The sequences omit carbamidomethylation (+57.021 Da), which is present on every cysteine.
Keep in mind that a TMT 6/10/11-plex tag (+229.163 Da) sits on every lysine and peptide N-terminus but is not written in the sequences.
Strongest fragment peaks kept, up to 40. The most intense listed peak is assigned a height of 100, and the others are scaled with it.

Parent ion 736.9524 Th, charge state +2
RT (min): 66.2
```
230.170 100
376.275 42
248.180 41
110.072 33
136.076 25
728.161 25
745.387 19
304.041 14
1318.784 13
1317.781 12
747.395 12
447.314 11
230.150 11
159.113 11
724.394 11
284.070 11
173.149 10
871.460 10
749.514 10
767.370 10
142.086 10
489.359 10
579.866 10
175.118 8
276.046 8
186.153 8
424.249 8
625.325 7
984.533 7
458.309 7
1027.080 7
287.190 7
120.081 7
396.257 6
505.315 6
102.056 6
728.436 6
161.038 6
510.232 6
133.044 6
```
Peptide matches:
#1 GHNSVFLLK, probability 0.99
Formula: C63[13C]8H115N15[15N]2O16
Theoretical neutral mass: 1471.8917 Da
Mass error: -1.0 ppm
Order not fixed by the main ion series: N3-S4
Ion assignments:
m/z 110.072: imm H
m/z 120.081: imm F
m/z 230.170: whole tag
m/z 287.190: b1
m/z 376.275: y1
m/z 396.257: a2
m/z 424.249: b2
m/z 489.359: y2
m/z 625.325: b4
m/z 724.394: b5
m/z 728.436: precursor-NH3++
m/z 749.514: y4
m/z 871.460: b6

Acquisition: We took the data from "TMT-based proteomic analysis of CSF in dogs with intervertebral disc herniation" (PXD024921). The sample analysed here came from Canis lupus familiaris. CSF proteins (35 µg) reduced, alkylated, acetone-precipitated, trypsin-digested, TMT 10-plex labelled with pooled internal standard (131); nano-LC on 50 cm PepMap C18, 120 min gradient, Q Exactive Plus positive DDA Top8. Conditions of this sample: material: cerebrospinal fluid; multiplexed groups: intervertebral disc herniation and healthy control, with pooled internal standard. Proteins were proteolysed with trypsin. Acquisition instrument: Q Exactive Plus.